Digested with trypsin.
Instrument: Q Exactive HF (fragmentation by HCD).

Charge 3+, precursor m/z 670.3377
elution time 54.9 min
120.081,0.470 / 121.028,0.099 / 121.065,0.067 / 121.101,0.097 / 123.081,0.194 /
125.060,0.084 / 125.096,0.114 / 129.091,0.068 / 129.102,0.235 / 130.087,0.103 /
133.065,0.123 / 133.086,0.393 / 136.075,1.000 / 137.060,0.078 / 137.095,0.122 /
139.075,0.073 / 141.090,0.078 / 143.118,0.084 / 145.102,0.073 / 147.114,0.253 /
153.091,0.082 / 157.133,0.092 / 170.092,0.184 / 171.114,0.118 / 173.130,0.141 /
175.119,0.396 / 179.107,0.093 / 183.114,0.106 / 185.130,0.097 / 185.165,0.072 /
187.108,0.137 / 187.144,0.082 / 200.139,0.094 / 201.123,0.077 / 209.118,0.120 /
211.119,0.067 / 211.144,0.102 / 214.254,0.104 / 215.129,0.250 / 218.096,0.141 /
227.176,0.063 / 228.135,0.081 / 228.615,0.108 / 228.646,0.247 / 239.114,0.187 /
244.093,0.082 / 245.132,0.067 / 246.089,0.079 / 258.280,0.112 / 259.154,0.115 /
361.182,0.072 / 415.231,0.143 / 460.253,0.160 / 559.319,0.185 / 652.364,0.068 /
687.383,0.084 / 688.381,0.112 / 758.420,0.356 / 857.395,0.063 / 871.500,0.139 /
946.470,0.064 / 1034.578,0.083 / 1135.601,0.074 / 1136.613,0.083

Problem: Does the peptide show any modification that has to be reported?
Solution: No, there is none to report.

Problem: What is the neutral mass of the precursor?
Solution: Neutral mass = 3 × (m/z − 1.00728) = 2007.991 Da.

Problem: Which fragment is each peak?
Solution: imm. Y at 136.075; y1 at 175.119; a2 at 218.096; b2 at 246.089; y3 at 361.182; y4 at 460.253; y5 at 559.319; y6 at 687.383; y7 at 758.420; y8 at 871.500; y9 at 1034.578; y10 at 1135.601; y10 isotope at 1136.613

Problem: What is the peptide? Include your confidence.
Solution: NMSLDDVVTYIAQVVADR (confident, 99%)

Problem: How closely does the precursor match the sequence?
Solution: Computed m/z 670.3385, giving -1.1 ppm error.

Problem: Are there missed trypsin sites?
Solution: No, none.

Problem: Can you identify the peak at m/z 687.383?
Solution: The peak at m/z 687.383 is y6: the last 6 residues (QVVADR), charge 1+.